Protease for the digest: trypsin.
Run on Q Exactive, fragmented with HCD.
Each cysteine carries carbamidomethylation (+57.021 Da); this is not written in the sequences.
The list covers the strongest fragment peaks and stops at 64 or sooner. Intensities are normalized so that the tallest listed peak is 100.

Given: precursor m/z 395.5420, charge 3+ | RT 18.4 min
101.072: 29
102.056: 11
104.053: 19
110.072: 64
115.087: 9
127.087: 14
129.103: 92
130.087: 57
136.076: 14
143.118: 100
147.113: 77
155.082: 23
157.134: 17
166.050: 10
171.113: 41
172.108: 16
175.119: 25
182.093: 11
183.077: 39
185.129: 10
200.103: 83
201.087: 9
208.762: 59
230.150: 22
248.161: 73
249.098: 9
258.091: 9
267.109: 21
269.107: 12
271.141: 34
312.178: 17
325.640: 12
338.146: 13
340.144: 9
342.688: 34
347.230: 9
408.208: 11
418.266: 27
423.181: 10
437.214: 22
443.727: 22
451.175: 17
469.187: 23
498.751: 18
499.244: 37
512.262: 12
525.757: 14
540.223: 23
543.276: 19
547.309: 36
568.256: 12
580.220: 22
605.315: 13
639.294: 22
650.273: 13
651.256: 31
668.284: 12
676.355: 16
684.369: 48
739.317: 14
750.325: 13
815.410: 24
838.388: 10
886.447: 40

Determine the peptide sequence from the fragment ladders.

A neutral mass of 1183.604 Da follows from the precursor at m/z 395.5420 with charge 3+.

y ladder (C-terminus first), start = water + proton (19.018):
y1 147.113: +128.095 = K
y2 248.161: +101.048 = T
y3 347.230: +99.069 = V
y4 418.266: +71.036 = A
y5 547.309: +129.043 = E
y6 684.369: +137.060 = H
y7 815.410: +131.041 = M
y8 886.447: +71.037 = A
The gap from the last y ion to the whole peptide (MH+) is 298.16, which corresponds to a gap (residues unknown)

From a start of one proton (1.007), the b ions read from the N-terminal end:
b2 171.113: +170.106 = maybe A + V, or G + L/I; order not shown
b ion 838.388: +667.275 = a gap (residues unknown)
The whole peptide (MH+ - H2O) lies 328.21 above the last b ion, matching a gap (residues unknown)

Joining the ladders at b 171.113 and y 886.447: 128.06 = Q

These steps get as far as [gap 170.106]QAMHEAVTK, leaving the gaps open.

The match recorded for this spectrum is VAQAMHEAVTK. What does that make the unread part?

VA weighs 170.106, for the gap of 170.106.
The whole peptide comes to 1183.602 Da, against 1183.604 measured.

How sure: high, 99%
Ions assigned:
immonium Q: 101.072
immonium E: 102.056
immonium M: 104.053
immonium H: 110.072
y1-H2O: 129.103
y1-NH3: 130.087
a2: 143.118
y1: 147.113
b2: 171.113
AQ-CO internal: 172.108
EA-H2O internal: 183.077
AQ internal: 200.103
EA internal: 201.087
y2-H2O: 230.150
y2: 248.161
HE-H2O internal: 249.098
HE internal: 267.109
MH internal: 269.107
AQA internal: 271.141
HEA internal: 338.146
AMH internal: 340.144
y6++: 342.688
y3: 347.230
y7++: 408.208
y4: 418.266
HEAV internal: 437.214
y8++: 443.727
AMHE internal: 469.187
y9-H2O++: 498.751
y9-NH3++: 499.244
y10++: 543.276
y5: 547.309
y6: 684.369
b7-NH3: 750.325
y7: 815.410
b8: 838.388
y8: 886.447